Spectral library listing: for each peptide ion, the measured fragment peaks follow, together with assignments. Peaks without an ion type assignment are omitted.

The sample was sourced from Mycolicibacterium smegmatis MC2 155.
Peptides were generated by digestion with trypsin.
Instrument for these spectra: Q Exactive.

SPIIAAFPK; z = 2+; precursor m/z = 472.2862
> 759.476/7 "y7"
> 646.393/20 "y6"
> 533.309/17 "y5"
> 462.271/5 "y4"
> 428.767/4 "y8 2+"
> 403.235/3 "int. IAAF"
> 391.235/9 "y3"
> 369.248/4 "int. IIAA"
> 298.213/5 "int. IIA"
> 298.178/14 "b3"
> 290.150/3 "int. AAF"
> 280.165/5 "b3-H2O"
> 256.165/14 "int. IAA"
> 244.166/77 "y2"
> 226.155/13 "y2-H2O"
> 185.092/32 "b2"
> 157.097/48 "a2"
> 147.113/13 "y1"
> 130.087/6 "y1-NH3"
> 129.102/13 "y1-H2O"
> 120.081/23 "imm(F)"
> 101.108/3 "imm(K)"
> 86.097/98 "imm(L/I)"
> 84.082/12 "imm(K-NH3)"
> 70.066/100 "imm(P)"
Match confidence: secure, 99%